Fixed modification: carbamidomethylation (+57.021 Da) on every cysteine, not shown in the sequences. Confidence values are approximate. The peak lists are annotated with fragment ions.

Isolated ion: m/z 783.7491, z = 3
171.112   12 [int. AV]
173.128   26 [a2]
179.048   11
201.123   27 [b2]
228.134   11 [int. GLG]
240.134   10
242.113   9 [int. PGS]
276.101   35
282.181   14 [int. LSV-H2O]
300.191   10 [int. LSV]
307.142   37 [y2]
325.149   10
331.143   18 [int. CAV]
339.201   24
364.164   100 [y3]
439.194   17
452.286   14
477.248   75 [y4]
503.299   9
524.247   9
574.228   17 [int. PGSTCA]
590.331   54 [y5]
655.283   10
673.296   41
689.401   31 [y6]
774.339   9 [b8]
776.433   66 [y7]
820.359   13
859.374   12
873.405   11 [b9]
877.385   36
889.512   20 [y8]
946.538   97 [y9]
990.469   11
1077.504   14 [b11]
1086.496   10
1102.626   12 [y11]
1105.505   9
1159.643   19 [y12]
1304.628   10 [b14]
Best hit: VTPGSTCAVFGLGGVGLSVIIGCK (99%)
Modifications: only the fixed ones
Calculated mass: 2348.2232 Da
Precursor mass error: +1.0 ppm
Explained intensity: 71%
Bond coverage: 15 of 23
Residues whose order the peaks leave open: V1-T2, P3-A8, F10-G11, C23-K24

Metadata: The sample: genotype: wild type. Digestion enzyme: trypsin. Ions fragmented via HCD.